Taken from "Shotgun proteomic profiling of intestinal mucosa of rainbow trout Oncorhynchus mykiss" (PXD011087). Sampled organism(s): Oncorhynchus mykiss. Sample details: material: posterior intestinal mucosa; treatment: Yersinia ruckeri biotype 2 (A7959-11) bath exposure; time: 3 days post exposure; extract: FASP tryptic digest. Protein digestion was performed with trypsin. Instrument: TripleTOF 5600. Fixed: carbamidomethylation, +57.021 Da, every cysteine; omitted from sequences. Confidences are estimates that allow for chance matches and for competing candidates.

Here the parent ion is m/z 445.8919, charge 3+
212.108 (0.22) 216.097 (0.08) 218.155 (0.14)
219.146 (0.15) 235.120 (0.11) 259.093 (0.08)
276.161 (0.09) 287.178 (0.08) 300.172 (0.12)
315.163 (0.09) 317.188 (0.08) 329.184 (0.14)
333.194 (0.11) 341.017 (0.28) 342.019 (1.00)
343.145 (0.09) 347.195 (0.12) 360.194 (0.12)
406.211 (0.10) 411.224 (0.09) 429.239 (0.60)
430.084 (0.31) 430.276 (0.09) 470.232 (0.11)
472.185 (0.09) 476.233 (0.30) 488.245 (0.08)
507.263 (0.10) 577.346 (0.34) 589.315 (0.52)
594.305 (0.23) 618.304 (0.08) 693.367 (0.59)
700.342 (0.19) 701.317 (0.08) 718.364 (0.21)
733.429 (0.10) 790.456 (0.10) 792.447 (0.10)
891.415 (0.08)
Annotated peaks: 347.195 y3, 476.233 y4, 589.315 y5, 718.364 y6, 618.304 b5, 329.184 y3-H2O, 700.342 y6-H2O, 470.232 b4-NH3, 472.185 internal-PNME
Candidate peptides: {"FKPNMELEEAK": 0.90}
Monoisotopic mass: 1334.6540 Da | Bond coverage: 4 of 10 | Order taken from the database: F1-M5, E9-K11